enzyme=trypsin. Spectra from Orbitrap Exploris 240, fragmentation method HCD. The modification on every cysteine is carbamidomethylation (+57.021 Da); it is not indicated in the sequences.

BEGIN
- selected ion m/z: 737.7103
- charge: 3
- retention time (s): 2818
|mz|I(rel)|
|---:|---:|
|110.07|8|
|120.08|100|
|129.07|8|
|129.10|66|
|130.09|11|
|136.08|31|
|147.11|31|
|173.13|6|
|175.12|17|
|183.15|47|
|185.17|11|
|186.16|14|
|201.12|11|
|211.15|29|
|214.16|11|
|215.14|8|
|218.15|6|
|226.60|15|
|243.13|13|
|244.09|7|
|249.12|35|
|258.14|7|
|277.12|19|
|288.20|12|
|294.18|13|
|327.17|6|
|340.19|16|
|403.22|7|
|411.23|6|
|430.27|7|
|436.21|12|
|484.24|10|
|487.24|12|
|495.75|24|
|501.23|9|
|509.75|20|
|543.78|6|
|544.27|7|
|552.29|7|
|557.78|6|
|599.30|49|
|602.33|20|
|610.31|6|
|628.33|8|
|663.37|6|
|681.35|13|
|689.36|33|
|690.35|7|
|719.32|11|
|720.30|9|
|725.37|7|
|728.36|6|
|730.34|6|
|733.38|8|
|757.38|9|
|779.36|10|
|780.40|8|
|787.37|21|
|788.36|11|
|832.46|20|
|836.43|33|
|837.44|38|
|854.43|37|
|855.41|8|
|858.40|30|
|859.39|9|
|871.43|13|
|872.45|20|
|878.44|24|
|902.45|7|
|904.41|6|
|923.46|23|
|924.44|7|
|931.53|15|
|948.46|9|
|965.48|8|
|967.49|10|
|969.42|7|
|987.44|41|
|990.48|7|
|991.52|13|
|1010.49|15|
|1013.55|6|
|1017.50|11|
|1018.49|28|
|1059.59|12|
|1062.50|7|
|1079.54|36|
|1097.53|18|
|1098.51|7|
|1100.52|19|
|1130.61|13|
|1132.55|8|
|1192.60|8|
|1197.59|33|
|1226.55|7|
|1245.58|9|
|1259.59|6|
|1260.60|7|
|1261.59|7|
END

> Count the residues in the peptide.
It has 21 residues.

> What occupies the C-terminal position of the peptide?
Arginine (R)

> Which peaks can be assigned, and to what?
- y1 +R, 175.12
- y2 +L, 288.20
- y4 +AA, 430.27
- y6 +GD, 602.33
- y7 +S, 689.36
- y8 +F, 836.43
- y9 +S, 923.46
- y10 +S, 1010.49
- y11 +S, 1097.53
- b6, 628.33
- b8 +PF, 872.45
- b3-NH3, 340.19
- b8-H2O, 854.43
- a2, 201.12
- internal GDA, 244.09
- imm. F, 120.08

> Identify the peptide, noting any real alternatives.
EVKPSSPFLESSSFSGDAALR, probability 99%
Looks chimeric with: KREDVENFINQGVYEIEK (3+, m/z 737.38): y1 147.11, y5 681.35, y7 837.44, b7 871.43, b8 1018.49, y9 1079.54